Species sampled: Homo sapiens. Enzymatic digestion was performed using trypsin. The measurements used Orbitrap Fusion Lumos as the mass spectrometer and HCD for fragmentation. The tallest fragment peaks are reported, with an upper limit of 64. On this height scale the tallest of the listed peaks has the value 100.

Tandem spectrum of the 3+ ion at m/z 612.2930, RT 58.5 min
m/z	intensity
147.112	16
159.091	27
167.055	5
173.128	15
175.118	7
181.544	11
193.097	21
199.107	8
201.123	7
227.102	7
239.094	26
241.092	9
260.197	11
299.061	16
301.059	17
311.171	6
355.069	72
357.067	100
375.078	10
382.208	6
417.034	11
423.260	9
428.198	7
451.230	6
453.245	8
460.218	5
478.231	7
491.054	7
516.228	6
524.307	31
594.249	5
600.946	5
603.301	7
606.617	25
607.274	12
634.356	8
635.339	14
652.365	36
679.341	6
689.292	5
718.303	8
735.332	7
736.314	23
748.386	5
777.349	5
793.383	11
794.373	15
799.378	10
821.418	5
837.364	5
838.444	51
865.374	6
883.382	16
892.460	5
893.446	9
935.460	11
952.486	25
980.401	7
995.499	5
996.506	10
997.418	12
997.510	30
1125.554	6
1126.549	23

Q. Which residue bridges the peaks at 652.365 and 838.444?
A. Peak-to-peak difference 186.079; matches tryptophan (W), residue mass 186.079.

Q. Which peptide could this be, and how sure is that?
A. GYKEEEFNWQTYLK - high, 99%

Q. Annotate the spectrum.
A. [(147.112, "y1"), (159.091, "immonium W"), (193.097, "a2"), (260.197, "y2"), (423.260, "y3"), (460.218, "b4-H2O"), (478.231, "b4"), (516.228, "int KEEE"), (524.307, "y4"), (606.617, "parent-NH3+++"), (607.274, "b5"), (634.356, "y5-H2O"), (635.339, "y5-NH3"), (652.365, "y5"), (718.303, "b6-H2O"), (735.332, "y11-NH3++"), (736.314, "b6"), (799.378, "y12-NH3++"), (821.418, "y6-NH3"), (838.444, "y6"), (865.374, "b7-H2O"), (883.382, "b7"), (935.460, "y7-NH3"), (952.486, "y7"), (980.401, "b8-NH3"), (997.418, "b8")]